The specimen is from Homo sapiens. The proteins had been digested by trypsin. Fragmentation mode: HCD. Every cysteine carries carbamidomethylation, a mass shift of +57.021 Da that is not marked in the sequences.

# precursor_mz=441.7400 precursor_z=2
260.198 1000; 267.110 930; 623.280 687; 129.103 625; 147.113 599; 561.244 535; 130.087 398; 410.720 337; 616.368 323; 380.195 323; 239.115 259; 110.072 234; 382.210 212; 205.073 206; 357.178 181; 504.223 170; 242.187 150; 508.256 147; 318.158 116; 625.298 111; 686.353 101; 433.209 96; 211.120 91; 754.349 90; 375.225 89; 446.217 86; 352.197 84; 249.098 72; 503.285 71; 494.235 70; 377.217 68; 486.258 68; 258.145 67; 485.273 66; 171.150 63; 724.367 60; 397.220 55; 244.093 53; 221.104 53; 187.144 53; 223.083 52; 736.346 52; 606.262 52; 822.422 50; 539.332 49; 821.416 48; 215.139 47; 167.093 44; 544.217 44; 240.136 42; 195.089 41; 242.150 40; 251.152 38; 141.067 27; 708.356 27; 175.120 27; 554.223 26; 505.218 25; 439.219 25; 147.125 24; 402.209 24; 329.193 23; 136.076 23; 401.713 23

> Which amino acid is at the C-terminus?
Lysine, K.

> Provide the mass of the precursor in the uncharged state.
Using (m/z − 1.00728) × 2, the mass is 881.465 Da.

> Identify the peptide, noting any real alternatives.
(+42.01)-SHLQDLK [confident]

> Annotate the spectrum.
| m/z | ion |
|---|---|
| 260.198 | y2 |
| 267.110 | b2 |
| 623.280 | b5 |
| 129.103 | y1-H2O |
| 147.113 | y1 |
| 130.087 | y1-NH3 |
| 616.368 | y5 |
| 380.195 | b3 |
| 239.115 | a2 |
| 110.072 | Imm-H |
| 357.178 | LQD internal |
| 242.187 | y2-H2O |
| 508.256 | b4 |
| 375.225 | y3 |
| 352.197 | a3 |
| 249.098 | b2-H2O |
| 503.285 | y4 |
| 494.235 | HLQD internal |
| 377.217 | y6^2 |
| 486.258 | y4-NH3 |
| 485.273 | y4-H2O |
| 244.093 | QD internal |
| 242.150 | LQ internal |
| 251.152 | HL internal |

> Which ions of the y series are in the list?
y1, y2, y3, y4, y5 and y6.

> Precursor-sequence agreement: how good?
The calculated m/z is 441.7376, so the error is +5.4 ppm.